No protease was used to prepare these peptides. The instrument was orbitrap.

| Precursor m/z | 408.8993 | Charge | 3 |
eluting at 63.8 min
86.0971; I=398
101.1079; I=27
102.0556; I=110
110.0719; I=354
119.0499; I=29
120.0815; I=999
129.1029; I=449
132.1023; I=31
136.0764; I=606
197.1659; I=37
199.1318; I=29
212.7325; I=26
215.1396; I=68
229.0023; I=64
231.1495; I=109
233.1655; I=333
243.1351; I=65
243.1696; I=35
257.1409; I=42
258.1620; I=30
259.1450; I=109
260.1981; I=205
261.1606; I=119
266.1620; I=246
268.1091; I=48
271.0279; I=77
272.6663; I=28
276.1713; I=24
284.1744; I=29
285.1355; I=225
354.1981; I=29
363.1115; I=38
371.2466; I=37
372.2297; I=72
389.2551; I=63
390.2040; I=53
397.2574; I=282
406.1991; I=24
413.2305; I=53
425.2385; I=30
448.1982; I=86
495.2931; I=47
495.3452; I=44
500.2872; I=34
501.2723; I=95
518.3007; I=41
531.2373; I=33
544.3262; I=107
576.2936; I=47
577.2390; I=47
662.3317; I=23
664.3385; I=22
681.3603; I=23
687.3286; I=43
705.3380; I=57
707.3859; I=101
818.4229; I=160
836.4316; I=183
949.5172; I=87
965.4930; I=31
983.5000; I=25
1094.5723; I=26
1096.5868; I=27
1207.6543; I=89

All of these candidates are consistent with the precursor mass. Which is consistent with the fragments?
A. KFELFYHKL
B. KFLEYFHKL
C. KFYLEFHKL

The answer is B. For the b and y ions, the match counts are 11 for A, 16 for B and 11 for C.

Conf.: 99%
Explained peaks:
86.0971 L/I immonium
101.1079 a1
102.0556 E immonium
110.0719 H immonium
120.0815 F immonium
132.1023 y1
136.0764 Y immonium
199.1318 y3^2+
215.1396 internal LE-28
233.1655 internal FL-28
243.1351 internal LE
243.1696 y2-17
257.1409 internal FH-28
258.1620 b2-18
259.1450 b2-17
260.1981 y2
261.1606 internal FL
266.1620 internal HK
272.6663 y4^2+
276.1713 b2
285.1355 internal FH
354.1981 y5^2+
371.2466 b3-18
372.2297 b3-17
389.2551 b3
390.2040 internal FLE
397.2574 y3
406.1991 internal LEY
413.2305 internal FHK
448.1982 internal YFH
500.2872 b4-18
501.2723 b4-17
518.3007 b4
544.3262 y4
576.2936 internal YFHK
577.2390 internal EYFH
664.3385 b5-17
681.3603 b5
707.3859 y5
818.4229 y6-18
836.4316 y6
949.5172 y7
965.4930 b7
1096.5868 y8